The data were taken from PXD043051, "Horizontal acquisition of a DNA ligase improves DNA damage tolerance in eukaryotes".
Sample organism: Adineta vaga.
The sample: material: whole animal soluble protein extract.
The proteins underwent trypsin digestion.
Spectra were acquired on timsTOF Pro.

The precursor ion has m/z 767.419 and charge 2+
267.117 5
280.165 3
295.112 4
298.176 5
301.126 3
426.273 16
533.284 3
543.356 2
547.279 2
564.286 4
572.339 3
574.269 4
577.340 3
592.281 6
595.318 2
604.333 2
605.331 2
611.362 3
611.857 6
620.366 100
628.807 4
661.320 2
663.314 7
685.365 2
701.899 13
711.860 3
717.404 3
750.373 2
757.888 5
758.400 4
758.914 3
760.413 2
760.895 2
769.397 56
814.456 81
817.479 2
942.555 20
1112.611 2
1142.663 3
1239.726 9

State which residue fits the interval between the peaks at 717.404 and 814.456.
The distance between the peaks is 97.052, which fits the residue mass of proline (P), 97.053.

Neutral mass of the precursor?
1532.823 Da, found by subtracting 1.00728 from the m/z and multiplying the difference by 2.

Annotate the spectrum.
533.284,y4
717.404,y6 +LA
814.456,y7 +P
942.555,y8 +K
1142.663,y10 +SL
1239.726,y11 +P
620.366,y11^2+
701.899,y12^2+ +Y
295.112,b2 +MY
592.281,b5 +PSL
611.362,y11-H2O^2+
611.857,y11-NH3^2+
574.269,b5-H2O
267.117,a2
564.286,a5
280.165,internal PSL-H2O
298.176,internal PSL
426.273,internal PSLK

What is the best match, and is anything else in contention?
MYPSLKPLAAWTR (99%)

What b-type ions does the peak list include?
b2 and b5.